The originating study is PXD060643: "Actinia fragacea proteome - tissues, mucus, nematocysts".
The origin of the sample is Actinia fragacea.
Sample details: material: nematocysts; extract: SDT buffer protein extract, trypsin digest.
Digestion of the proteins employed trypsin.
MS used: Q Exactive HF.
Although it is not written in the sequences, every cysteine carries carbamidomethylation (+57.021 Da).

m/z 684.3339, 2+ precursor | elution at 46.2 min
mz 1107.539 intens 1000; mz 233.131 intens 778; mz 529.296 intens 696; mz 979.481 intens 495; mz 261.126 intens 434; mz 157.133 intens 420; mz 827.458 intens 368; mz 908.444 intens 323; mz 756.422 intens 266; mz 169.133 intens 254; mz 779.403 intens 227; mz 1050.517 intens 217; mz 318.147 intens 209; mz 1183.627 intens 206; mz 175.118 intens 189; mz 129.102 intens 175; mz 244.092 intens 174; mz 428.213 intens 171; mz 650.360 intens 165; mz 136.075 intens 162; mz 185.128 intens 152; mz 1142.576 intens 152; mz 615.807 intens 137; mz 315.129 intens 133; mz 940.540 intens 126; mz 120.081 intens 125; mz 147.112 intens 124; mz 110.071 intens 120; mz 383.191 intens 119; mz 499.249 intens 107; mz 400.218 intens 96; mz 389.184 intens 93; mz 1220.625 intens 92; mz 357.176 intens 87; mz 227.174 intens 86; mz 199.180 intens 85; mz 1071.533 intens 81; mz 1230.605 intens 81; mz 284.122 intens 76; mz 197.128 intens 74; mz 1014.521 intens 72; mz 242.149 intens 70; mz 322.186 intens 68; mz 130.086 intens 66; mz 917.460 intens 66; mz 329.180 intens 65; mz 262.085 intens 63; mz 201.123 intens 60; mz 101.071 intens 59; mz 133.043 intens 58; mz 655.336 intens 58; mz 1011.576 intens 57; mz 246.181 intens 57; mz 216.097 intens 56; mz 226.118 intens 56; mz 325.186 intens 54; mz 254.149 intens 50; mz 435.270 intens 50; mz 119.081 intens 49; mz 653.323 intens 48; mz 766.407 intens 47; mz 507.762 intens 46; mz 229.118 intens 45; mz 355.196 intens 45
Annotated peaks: 175.118 = y1, 322.186 = y2, 435.270 = y3, 650.360 = y5, 779.403 = y6, 908.444 = y7, 979.481 = y8, 1050.517 = y9, 1107.539 = y10, 1220.625 = y11, 261.126 = b2, 318.147 = b3, 389.184 = b4, 197.128 = b2-CH4SO, 254.149 = b3-CH4SO, 325.186 = b4-CH4SO, 233.131 = a2, 216.097 = int. SQ, 242.149 = int. QL, 329.180 = int. SQL, 101.071 = immonium Q, 120.081 = immonium F
Ranking: {"M(+15.99)LGAAEESQLFR": 0.99}
Error: -1.4 ppm
Intensity explained: 47%
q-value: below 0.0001
From protein: Probable caffeoyl-CoA O-methyltransferase 1 (LOC116287643, A0A6P8H3R2)
Measured neutral mass: 1366.653 Da
Stretches of unproven order: S8-Q9